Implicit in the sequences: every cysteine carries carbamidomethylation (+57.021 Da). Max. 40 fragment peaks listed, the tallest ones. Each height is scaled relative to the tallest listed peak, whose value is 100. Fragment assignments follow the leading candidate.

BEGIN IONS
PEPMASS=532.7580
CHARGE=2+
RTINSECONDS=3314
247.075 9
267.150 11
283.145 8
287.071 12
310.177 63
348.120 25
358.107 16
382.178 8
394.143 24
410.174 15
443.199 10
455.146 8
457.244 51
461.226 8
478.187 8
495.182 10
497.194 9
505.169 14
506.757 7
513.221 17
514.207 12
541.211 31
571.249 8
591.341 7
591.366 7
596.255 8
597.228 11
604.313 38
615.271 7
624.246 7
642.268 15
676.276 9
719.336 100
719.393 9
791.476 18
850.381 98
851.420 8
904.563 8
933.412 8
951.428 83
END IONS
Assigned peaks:
y2: 310.177
y3: 457.244
y4: 604.313
y5: 719.336
y6: 850.381
y7: 951.428
y7-H2O: 933.412
b4-H2O: 443.199
internal MD: 247.075
internal TMD: 348.120
internal MDF: 394.143
internal DFF: 410.174
internal MDFF: 541.211
Interpretation: LTMDFFYK
Est. probability: 0.99
Modified residues: none | Calculated monoisotopic mass: 1063.5049 Da | Mass error: -3.2 ppm | Precursor neutral mass: 1063.501 Da | Stretches of unproven order: Y7-K8

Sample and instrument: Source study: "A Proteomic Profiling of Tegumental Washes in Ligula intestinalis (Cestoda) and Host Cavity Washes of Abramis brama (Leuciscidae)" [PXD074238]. Experimental condition: extract: PBS wash with protease inhibitors. Proteins were digested with trypsin. Tandem mass spectra were obtained on timsTOF Pro.